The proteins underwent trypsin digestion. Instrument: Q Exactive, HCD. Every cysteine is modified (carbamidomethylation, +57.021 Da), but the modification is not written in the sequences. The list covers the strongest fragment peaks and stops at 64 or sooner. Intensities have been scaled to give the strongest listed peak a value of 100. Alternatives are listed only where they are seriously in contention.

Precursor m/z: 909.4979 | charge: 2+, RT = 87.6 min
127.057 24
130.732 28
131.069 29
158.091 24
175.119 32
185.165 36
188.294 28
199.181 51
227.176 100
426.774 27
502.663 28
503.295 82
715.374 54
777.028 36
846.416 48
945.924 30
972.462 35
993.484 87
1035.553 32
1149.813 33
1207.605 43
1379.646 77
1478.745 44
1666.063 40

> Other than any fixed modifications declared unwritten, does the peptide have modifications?
No, nothing to report.

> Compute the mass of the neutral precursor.
M = (m/z − 1.00728) × 2 = 1816.981 Da.

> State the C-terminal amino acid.
It is arginine (R).

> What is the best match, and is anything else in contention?
LILVGDTLFMPDVGTAR
Match confidence: 99%
Lower-ranked matches: none

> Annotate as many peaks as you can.
175.12 y(1), 503.30 y(5), 715.37 y(7), 846.42 y(8), 993.48 y(9), 1207.61 y(11), 1478.75 y(14), 227.18 b(2), 158.09 y(1)-17, 199.18 a(2)